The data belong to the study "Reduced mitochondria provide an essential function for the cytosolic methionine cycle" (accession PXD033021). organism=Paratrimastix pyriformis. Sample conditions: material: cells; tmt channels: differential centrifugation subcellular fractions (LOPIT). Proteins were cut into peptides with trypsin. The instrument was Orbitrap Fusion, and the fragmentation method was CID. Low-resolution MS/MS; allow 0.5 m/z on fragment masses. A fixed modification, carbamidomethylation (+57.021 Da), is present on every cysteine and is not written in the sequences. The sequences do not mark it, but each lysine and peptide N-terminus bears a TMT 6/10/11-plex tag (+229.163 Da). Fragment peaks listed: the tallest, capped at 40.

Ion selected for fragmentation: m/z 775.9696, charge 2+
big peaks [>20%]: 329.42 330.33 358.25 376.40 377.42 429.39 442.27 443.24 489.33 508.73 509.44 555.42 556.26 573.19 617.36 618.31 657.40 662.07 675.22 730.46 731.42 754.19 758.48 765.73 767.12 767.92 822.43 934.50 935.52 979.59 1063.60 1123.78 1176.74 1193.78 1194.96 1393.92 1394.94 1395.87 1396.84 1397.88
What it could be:
* QAGSTFLQLK (99%)
Mods: only the fixed ones
Calculated monoisotopic mass: 1549.9234 Da
Mass error: +0.8 ppm
Explained intensity: 34%
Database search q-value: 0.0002
Source protein: COMM domain-containing protein (PAPYR_2363, A0ABQ8UVB6)
Location: 27-36
Organism: Paratrimastix pyriformis
Measured neutral mass: 1549.925 Da
Annotated peaks: 767.12 precursor-H2O 2+ | 376.40 y1 | 556.26 b4-NH3 | 358.25 b1 | 489.33 y2 | 1193.78 y9 | 555.42 b4-H2O | 330.33 a1 | 617.36 y3 | 730.46 y4 | 573.19 b4 | 934.50 b7 | 377.42 y1 M+1 | 429.39 b2